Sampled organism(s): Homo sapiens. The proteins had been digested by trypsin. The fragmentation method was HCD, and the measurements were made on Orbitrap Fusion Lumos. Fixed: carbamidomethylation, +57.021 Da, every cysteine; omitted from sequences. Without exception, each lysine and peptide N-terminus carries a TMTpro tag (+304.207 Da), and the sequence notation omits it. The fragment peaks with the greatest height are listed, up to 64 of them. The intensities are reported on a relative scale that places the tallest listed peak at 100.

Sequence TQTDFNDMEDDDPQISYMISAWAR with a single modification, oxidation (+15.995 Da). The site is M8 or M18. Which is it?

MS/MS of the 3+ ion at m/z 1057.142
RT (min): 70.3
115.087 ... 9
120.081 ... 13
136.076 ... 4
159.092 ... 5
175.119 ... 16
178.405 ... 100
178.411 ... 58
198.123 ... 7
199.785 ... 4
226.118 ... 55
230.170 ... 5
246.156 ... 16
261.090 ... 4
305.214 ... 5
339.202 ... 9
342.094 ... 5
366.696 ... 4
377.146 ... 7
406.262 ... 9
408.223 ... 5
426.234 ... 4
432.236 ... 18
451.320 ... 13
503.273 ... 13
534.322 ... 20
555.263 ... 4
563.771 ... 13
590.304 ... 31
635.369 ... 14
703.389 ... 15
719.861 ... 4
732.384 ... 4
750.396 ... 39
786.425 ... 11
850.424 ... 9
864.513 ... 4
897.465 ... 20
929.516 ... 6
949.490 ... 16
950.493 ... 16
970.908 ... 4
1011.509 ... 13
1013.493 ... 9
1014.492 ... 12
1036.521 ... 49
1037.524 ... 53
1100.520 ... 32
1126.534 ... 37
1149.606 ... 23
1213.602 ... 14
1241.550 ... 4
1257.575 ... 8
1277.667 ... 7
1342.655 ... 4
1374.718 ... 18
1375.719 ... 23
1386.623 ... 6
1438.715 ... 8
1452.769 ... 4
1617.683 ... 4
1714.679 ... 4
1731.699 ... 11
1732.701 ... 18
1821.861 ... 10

Site = M18; peptide = TQTDFNDMEDDDPQISYM(+15.99)ISAWAR. Ion evidence (y9 at 1100.520, y10 at 1213.602 and b12 at 1731.699) fits M18, not M8.

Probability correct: 99%
Identified fragments: 1037.524 y9-CH4SO 13C, 1036.521 y9-CH4SO, 750.396 b4, 1126.534 b7, 1100.520 y9, 590.304 y5, 1149.606 y10-CH4SO, 1375.719 y12-CH4SO 13C, 897.465 b5, 534.322 b2, 432.236 y3, 1374.718 y12-CH4SO, 1732.701 b12 13C, 950.493 y8-CH4SO 13C, 949.490 y8-CH4SO, 175.119 y1, 246.156 y2, 703.389 y6, 1213.602 y10, 635.369 b3, 120.081 imm. F, 1011.509 b6, 503.273 y4, 1731.699 b12, 786.425 y7-CH4SO, 406.262 b1, 339.202 PQI internal, 850.424 y7, 1013.493 y8, 1257.575 b8, 1438.715 y12, 377.146 DFN internal, 1277.667 y11-CH4SO, 1386.623 b9, 159.092 imm. W, 305.214 tag ion, 719.861 y12^2, 1714.679 b12-NH3, 136.076 imm. Y, 732.384 b4-H2O, 426.234 PQIS internal